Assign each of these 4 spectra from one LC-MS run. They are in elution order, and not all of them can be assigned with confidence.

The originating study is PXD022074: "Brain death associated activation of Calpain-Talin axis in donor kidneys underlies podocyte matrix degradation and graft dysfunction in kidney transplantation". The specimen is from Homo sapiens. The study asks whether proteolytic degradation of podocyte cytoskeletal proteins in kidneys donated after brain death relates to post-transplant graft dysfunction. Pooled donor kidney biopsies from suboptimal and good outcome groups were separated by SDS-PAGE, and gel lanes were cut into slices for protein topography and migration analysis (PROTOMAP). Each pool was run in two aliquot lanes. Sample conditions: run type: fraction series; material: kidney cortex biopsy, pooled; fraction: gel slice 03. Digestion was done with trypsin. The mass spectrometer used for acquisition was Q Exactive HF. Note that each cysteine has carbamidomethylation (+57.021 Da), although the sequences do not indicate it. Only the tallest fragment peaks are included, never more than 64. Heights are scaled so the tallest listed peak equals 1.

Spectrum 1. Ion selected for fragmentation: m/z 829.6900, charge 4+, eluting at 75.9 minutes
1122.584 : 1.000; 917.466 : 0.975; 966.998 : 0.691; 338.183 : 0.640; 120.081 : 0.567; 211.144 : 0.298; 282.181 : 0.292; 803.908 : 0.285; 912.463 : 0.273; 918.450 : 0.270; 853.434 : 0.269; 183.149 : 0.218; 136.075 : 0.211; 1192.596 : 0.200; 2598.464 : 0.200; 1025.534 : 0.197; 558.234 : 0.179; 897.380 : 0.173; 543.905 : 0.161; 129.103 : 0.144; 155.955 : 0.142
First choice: AVLTHSIQSAM[+15.9949]HSIGGVQVLFPLFAQLDYR as its M+1 isotope (90%)
Modified residues: oxidation on M11 | Molecular formula: C151H236N40O42S | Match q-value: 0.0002 | From protein: Lipopolysaccharide-responsive and beige-like anchor protein (LRBA, P50851) | Order not fixed by the main ion series: A1-G16, L20-F21, F24-D28, Y29-R30
Peak labels:
1122.584 y9
917.466 b18 2+
966.998 b19 2+
338.183 y2
120.081 imm(F)
211.144 PL internal
803.908 b16 2+
912.463 y7
853.434 b17 2+
183.149 PL-CO internal
136.075 imm(Y)
1025.534 y8

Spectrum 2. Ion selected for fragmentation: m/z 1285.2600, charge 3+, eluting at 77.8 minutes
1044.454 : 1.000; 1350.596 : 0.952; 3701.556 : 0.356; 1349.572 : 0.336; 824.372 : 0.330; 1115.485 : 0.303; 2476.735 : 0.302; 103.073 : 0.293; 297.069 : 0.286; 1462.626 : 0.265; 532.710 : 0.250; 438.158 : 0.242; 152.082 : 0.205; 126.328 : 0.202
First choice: TSETFKNQM[+15.9949]STIAGDCLLSAAFIAYAGYFDQQMR as its M+2 isotope (35%); TSETFKN[+0.9840]QM[+15.9949]STIAGDCLLSAAFIAYAGYFDQQMR as its M+1 isotope (20%); TSETFKNQ[+0.9840]M[+15.9949]STIAGDCLLSAAFIAYAGYFDQQMR as its M+1 isotope (5%)
Peak labels, assuming the first:
1044.454 y8
1349.572 y11
824.372 y6
1115.485 y9

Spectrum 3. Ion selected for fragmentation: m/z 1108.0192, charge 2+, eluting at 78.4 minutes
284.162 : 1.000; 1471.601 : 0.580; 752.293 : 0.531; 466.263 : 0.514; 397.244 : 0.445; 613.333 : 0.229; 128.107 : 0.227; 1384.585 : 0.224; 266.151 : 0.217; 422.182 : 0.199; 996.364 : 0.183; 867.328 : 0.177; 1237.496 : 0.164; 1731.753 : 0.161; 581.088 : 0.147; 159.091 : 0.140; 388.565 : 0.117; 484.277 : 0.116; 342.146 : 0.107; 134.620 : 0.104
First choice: [+42.0106]-LQLSFISFQLEDSQDCSR (90%)
Modified residues: acetylation on the N-terminus | Molecular formula: C95H147N25O34S | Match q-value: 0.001 | From protein: Cubilin (CUBN, O60494) | Order not fixed by the main ion series: L1-Q2, F5-I6, Q9-L10, S13-D15, C16-R18
Peak labels:
284.162 b2
1471.601 y12
752.293 y6
466.263 b4-H2O
397.244 b3
613.333 b5-H2O
128.107 a1
1384.585 y11
266.151 b2-H2O
422.182 y3
996.364 y8
867.328 y7
1237.496 y10
1731.753 y14
484.277 b4

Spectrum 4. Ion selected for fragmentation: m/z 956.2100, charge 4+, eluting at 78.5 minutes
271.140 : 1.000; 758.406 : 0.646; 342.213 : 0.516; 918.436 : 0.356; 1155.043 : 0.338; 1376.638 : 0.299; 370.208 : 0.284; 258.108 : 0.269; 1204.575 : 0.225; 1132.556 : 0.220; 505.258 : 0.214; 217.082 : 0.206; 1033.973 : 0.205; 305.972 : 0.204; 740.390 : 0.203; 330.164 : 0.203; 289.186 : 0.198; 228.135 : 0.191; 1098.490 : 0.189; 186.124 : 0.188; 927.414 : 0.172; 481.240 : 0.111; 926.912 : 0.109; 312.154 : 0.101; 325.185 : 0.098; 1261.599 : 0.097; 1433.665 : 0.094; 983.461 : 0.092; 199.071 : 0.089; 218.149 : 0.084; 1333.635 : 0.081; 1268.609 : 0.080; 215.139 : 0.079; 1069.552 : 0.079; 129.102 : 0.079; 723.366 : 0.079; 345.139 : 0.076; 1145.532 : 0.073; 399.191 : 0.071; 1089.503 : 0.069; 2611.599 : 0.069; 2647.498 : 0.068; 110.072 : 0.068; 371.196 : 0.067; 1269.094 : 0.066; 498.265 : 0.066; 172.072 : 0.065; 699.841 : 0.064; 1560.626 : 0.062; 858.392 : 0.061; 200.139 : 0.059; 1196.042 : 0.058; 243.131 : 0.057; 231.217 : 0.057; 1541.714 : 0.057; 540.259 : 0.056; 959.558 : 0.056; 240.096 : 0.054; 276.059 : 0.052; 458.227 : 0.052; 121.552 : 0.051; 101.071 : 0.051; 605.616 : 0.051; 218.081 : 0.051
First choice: VGNVQELSELSEQVLETLHDAMHETLCPGVTDAAK as its M+1 isotope (45%); VGNVQELSELSEQ[+0.9840]VLETLHDAMHETLCPGVTDAAK (40%)
From protein: Collagen alpha-3(VI) chain (COL6A3, P12111)
Peak labels, assuming the first:
271.140 b3
758.406 y8
342.213 a4
918.436 y9
1155.043 y21 2+
1376.638 y25 2+
370.208 b4
258.108 QE internal
1204.575 y22 2+
1132.556 y11
505.258 y5
217.082 SE internal
1033.973 y19 2+
740.390 b7
330.164 ELS internal
289.186 y3
228.135 VQ internal
1098.490 y20 2+
927.414 y17 2+ isotope
481.240 b5-NH3
926.912 y17 2+
312.154 ELS-H2O internal
1261.599 y12
983.461 y18 2+
199.071 SE-H2O internal
218.149 y2
1268.609 y23 2+
215.139 TL internal
1069.552 b10
129.102 a2
723.366 b7-NH3
345.139 SEQ internal
1089.503 y20-H2O 2+
110.072 imm(H)
371.196 y8-NH3 2+
498.265 b5
172.072 GN internal
699.841 y13 2+
858.392 y16 2+
200.139 y2-H2O
243.131 EL internal
240.096 QE-H2O internal
101.071 imm(Q)